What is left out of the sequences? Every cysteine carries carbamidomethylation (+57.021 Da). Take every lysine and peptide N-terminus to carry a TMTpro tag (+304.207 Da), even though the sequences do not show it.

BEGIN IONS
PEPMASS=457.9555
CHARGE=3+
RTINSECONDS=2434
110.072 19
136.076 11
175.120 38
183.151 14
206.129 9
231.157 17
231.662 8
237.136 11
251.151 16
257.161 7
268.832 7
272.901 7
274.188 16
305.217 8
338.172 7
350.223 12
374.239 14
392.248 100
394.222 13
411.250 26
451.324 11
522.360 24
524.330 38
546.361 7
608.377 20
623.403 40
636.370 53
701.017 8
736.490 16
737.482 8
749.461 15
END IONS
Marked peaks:
- immonium H, 110.072
- y1, 175.120
- y3++, 206.129
- internal HV, 237.136
- internal LH, 251.151
- y2-NH3, 257.161
- y2, 274.188
- whole tag, 305.217
- internal VLH, 350.223
- b1, 392.248
- y3-NH3, 394.222
- y3, 411.250
- y4, 524.330
- a3, 608.377
- y5, 623.403
- b3, 636.370
- y6, 736.490
- b4, 749.461
Candidates: {"SPFLVLHVR": "99%"}
Modified residues: only the fixed ones
Mass error: +6.4 ppm
Matched intensity: 76%
Cleavages seen: 7 of 8
Precursor neutral mass: 1370.845 Da

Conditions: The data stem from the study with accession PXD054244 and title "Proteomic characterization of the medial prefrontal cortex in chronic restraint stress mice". Sampled organism(s): Mus musculus. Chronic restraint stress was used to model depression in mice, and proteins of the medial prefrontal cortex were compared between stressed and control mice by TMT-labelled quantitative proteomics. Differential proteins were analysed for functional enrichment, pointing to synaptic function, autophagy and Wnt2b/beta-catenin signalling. Sample conditions: material: medial prefrontal cortex. The protein sample was treated with trypsin for digestion. Data were collected on Orbitrap Fusion Lumos.